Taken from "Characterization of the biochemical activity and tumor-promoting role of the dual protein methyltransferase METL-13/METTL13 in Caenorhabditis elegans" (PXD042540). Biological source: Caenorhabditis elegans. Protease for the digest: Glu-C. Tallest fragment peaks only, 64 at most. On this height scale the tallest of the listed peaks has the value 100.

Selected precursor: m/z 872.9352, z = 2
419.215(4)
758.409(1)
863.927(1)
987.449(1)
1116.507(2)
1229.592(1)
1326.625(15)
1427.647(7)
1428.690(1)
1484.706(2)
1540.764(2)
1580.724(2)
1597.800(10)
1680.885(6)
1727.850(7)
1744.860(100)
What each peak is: 987.449 = y8+, 1116.507 = y9+ +E, 1229.592 = y10+ +I, 1326.625 = y11+ +P, 1540.764 = y13+ +LT, 758.409 = b7+, 1484.706 = b13+, 1597.800 = b14+ +L, 863.927 = prec-H2O++, 1744.860 = prec+
Call: FGLTPIENM(ox)LSHQLE [0.98]
Modified residues: oxidation on M9 | Elemental formula: C77H121N19O25S | Calculated mass: 1743.8502 Da | Mass error: +3.3 ppm | From protein: Peptidase M24 domain-containing protein (CELE_W08E12.7, Q9N5B3) | Observed mass: 1743.856 Da | Order not fixed by the main ion series: F1-G2, L3-T4, N8-Q13